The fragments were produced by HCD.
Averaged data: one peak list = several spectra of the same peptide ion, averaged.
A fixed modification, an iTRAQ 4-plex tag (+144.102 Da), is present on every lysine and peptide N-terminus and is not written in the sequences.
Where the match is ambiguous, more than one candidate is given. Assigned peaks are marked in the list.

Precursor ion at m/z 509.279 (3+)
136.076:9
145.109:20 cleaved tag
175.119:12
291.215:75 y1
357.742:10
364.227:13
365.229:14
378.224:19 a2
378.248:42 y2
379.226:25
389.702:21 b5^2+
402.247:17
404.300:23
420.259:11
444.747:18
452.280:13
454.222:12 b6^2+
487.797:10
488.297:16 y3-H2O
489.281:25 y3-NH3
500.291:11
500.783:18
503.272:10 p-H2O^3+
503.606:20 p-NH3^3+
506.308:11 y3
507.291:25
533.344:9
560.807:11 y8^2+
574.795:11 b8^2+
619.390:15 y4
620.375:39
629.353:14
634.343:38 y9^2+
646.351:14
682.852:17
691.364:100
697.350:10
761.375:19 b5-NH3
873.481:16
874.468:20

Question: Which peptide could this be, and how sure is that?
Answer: NFTRDELQSK
Posterior probability: 0.99
Runners-up: none close

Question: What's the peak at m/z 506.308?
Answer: You are looking at y3 at m/z 506.308, which corresponds to the last 3 residues (QSK), charge 1+.

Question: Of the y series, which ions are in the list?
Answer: y1, y2, y3, y4, y8 and y9.